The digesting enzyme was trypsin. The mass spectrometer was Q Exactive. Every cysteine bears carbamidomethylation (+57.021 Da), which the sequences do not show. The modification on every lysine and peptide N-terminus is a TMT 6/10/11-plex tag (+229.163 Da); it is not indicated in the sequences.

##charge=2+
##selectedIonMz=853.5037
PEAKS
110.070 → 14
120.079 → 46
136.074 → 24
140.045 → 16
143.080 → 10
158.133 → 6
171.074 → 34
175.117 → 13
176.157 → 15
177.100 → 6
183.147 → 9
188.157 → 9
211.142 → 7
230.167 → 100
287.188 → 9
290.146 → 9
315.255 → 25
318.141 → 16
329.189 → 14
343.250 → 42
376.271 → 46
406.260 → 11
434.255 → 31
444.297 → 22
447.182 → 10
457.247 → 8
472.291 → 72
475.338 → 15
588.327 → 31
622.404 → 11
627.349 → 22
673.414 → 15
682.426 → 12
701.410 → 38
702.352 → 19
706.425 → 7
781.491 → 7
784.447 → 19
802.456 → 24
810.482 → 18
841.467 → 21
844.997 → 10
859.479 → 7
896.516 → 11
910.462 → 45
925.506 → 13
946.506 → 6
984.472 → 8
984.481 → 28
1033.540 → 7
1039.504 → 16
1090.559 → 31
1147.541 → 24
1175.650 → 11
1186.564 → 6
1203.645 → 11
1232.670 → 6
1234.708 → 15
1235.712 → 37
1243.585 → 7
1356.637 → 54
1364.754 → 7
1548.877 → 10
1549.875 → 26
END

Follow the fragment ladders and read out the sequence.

The precursor sits at m/z 853.5037 with charge 2+, so the neutral mass is 1704.993 Da.

y series, reading in from the C-terminus, initial value water plus a proton (19.018):
y1 376.271: +357.253 = K(+229.16)
y2 475.338: +99.067 = V
y3 622.404: +147.066 = F
y5 810.482: +188.078 = a gap consistent with G + M, or S + T
y6 925.506: +115.024 = D
y 1234.708: +309.202 = a gap of unknown composition
Taking the last y ion from MH+ leaves 471.29 = a gap consistent with E + L/I, after taking off the terminal +229.16

Beginning at a proton (1.007), read the b ions from the N-terminus:
b1 343.250: +342.243 = L/I with the terminal +229.16
b2 472.291: +129.041 = E
b4 682.426: +210.135 = a gap consistent with L/I + P
b5 781.491: +99.065 = V
b6 896.516: +115.025 = D

From these steps alone: LE[gap 210.135]VD[gap 188.078]FVK. L = Leu or Ile.

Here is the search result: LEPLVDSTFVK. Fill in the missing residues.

210.135 = PL (calculated 210.137)
188.078 = ST (calculated 188.080)
Peptide mass: 1705.007 Da (calculated).

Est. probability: 0.99
Assignments: imm F (120.079), tag ion (230.167), a1 (315.255), b1 (343.250), y1 (376.271), a2 (444.297), b2 (472.291), y2 (475.338), y3 (622.404), b4 (682.426), y4-NH3 (706.425), b5 (781.491), y5 (810.482), b6 (896.516), y6 (925.506), y9 (1234.708)